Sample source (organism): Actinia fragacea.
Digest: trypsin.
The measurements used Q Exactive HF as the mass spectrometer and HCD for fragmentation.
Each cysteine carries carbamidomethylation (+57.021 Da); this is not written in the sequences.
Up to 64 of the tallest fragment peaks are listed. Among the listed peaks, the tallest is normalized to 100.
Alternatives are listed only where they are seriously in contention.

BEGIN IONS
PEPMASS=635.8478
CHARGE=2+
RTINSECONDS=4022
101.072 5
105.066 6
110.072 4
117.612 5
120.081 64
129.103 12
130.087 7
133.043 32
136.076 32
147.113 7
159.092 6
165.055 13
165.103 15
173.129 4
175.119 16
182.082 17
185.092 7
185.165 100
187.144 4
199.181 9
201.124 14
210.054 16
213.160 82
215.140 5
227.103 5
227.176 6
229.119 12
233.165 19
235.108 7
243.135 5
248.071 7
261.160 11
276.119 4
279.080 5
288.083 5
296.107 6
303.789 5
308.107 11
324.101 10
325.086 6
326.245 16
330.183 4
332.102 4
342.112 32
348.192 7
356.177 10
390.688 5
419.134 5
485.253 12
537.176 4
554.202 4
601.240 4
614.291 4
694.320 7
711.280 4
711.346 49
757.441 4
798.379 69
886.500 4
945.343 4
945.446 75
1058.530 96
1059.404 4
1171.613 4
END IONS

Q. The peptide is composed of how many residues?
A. Residues: 10.

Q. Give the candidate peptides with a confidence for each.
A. VILFSPEYFR
Assignment confidence: firm, 99%

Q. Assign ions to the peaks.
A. 120.081 imm(F), 136.076 imm(Y), 175.119 y1, 185.092 SP internal, 185.165 a2, 199.181 IL-CO internal, 213.160 b2, 227.103 PE internal, 227.176 IL internal, 233.165 LF-CO internal, 235.108 FS internal, 261.160 LF internal, 326.245 b3, 330.183 LFS-H2O internal, 348.192 LFS internal, 356.177 y5++, 390.688 y6-H2O++, 485.253 y3, 614.291 y4, 694.320 y5-NH3, 711.346 y5, 798.379 y6, 945.446 y7, 1058.530 y8, 1171.613 y9

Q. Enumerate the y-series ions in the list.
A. y1, y3, y4, y5, y6, y7, y8 and y9.